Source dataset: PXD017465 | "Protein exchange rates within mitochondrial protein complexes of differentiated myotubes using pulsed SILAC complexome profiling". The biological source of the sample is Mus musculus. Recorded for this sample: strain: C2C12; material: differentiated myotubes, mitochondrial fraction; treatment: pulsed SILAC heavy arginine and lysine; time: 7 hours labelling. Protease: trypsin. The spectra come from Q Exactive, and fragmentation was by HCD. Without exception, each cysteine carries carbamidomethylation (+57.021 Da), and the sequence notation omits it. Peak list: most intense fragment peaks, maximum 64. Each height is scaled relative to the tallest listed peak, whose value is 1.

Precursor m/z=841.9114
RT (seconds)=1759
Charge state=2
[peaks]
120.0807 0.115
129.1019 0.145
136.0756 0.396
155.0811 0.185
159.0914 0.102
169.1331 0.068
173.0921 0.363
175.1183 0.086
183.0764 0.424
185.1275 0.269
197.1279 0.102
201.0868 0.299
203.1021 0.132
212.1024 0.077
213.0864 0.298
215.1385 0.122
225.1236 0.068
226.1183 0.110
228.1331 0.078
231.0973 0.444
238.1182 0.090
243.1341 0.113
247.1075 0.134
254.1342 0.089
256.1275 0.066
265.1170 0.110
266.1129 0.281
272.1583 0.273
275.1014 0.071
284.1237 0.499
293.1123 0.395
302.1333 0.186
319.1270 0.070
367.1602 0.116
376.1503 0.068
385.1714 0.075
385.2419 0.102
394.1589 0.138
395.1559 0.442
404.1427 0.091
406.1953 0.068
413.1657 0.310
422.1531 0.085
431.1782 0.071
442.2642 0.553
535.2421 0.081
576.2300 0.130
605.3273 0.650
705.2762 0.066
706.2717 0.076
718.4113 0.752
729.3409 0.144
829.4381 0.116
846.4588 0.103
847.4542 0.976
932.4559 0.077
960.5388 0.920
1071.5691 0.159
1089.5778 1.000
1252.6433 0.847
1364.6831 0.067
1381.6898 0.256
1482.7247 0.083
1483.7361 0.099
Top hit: EATEYEIELYGISR(+10.01)
Est. probability: 99%
Elemental formula: C68[13C]6H113N13[15N]4O27
Precursor error: +0.5 ppm
Cleavages seen: 12 of 13
Protein: Tenascin (Tnc, Q80YX1)
Protein positions: 1591-1604
Species: Mus musculus
Fragment assignments: 1089.5778 is y9+, 847.4542 is y7+, 960.5388 is y8+, 1252.6433 is y10+, 718.4113 is y6+, 605.3273 is y5+, 442.2642 is y4+, 284.1237 is b3-H2O+, 231.0973 is int(TE), 183.0764 is b2-H2O+, 136.0756 is Imm-Y, 293.1123 is int(EY), 173.0921 is a2+, 413.1657 is b4-H2O+, 201.0868 is b2+, 213.0864 is int(TE-H2O), 272.1583 is y2+, 185.1275 is y1+, 1381.6898 is y11+, 302.1333 is b3+, 1071.5691 is y9-H2O+, 394.1589 is int(TEY), 203.1021 is int(TE-CO), 576.2300 is b5-H2O+, 215.1385 is int(EI-CO), 829.4381 is y7-H2O+, 243.1341 is int(EI), 265.1170 is int(EY-CO), 385.2419 is y3+, 1483.7361 is y12+ iso1, 404.1427 is int(EYE-H2O), 422.1531 is int(EYE), 1482.7247 is y12+, 535.2421 is int(EYEI), 275.1014 is int(EY-H2O), 431.1782 is b4+, 376.1503 is int(TEY-H2O), 406.1953 is int(YEI), 225.1236 is int(EI-H2O), 705.2762 is b6-H2O+